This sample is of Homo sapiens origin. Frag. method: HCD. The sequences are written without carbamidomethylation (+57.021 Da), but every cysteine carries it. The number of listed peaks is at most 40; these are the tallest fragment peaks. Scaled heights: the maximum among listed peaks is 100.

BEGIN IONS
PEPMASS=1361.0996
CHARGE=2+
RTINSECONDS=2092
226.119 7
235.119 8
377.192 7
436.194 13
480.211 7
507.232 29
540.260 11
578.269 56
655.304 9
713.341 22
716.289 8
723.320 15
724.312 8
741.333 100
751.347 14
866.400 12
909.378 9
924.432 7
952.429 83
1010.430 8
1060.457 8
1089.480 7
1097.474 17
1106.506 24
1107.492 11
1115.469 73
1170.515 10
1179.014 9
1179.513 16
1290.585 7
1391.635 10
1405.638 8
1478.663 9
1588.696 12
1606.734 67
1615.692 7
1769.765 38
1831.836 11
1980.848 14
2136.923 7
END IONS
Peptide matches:
- SNPHAAYPNPGPSTSQPQSSMGYSATS 0.99
Elemental formula: C114H169N33O43S | Calculated mass: 2720.1773 Da | Error: +2.7 ppm | Share of listed intensity explained: 87% | From protein: Cyclin-dependent kinase 8 (CDK8, P49336) | Residues: 425-451 | Order not fixed by the main ion series: S1-H4, P8-N9, P10-G11, P12-S13, P17-Q18, G22-Y23, S24-S27
Peaks accounted for:
716.289	y7
1115.469	y11
1615.692	y16
1769.765	y18
1980.848	y20
436.194	b4
507.232	b5
578.269	b6
741.333	b7
952.429	b9
1106.506	b11
1290.585	b13
1391.635	b14
1478.663	b15
1606.734	b16
1831.836	b18
2136.923	b21
1179.014	b23++
723.320	b7-H2O
724.312	b7-NH3
1089.480	b11-NH3
1060.457	b21-NH3++
1170.515	b23-NH3++
713.341	a7
924.432	a9
226.119	QP internal
235.119	PH internal
377.192	PHAA internal
540.260	PHAAY internal
1179.513	b23++ M+1